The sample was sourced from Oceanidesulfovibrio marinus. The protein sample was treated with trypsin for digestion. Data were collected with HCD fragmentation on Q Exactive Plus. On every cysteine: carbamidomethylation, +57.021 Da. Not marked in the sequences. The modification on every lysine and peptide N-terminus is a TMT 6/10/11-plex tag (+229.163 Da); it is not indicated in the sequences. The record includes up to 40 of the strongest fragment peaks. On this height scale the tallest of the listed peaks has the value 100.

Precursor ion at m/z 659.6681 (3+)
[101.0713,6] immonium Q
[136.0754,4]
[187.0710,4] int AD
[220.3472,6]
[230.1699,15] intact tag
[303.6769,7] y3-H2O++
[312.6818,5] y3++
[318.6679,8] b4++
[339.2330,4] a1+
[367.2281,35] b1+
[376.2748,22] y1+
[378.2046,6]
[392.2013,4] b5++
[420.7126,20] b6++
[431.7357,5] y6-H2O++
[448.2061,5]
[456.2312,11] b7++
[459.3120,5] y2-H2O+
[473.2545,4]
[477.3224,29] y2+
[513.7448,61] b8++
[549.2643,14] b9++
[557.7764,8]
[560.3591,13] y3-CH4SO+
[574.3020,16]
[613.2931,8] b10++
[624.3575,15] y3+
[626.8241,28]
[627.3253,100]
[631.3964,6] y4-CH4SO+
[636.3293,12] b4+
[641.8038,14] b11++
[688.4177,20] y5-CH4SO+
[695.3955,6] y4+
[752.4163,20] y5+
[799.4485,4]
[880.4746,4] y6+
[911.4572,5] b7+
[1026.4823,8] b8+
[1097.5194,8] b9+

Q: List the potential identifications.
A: HPGDFGADAQGAM[Oxidation]TK (99%)